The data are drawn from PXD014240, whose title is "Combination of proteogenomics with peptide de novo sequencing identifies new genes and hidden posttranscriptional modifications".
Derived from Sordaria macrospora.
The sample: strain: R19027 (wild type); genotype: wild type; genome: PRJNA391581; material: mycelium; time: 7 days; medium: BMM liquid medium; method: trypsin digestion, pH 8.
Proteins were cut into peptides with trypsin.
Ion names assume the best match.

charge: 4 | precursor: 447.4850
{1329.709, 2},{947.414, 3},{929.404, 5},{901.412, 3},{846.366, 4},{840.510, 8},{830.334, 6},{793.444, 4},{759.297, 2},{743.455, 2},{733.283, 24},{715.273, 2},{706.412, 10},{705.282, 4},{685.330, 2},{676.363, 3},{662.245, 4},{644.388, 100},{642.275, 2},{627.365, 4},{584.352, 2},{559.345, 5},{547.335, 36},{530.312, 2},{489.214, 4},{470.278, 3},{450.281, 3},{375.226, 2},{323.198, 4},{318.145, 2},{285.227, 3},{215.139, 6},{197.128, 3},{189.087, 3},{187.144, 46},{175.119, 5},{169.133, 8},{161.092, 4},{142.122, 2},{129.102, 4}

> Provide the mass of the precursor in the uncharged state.
The neutral mass is 1785.911 Da, from (m/z − 1.00728) × 4.

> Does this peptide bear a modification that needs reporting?
Yes, it bears carbamidomethylation on C7.

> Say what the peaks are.
y1 = 175.12; a2 = 187.14; b2-18 = 197.13; b2 = 215.14; y3 = 450.28; int. PPFK = 470.28; int. KEC(+57.02)A = 489.21; y4-17 = 530.31; y4 = 547.34; y5-17 = 627.37; y5 = 644.39; y6 = 743.46; y7 = 840.51; b8-18 = 929.40; b8 = 947.41

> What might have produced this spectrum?
TLDEKEC(+57.02)APVPPFKR
ID confidence: 0.99
Probably co-isolated: TSFIAVEK (2+, m/z 447.75): b2 = 189.09; y3 = 375.23; y5 = 559.35; y6 = 706.41; y7 = 793.44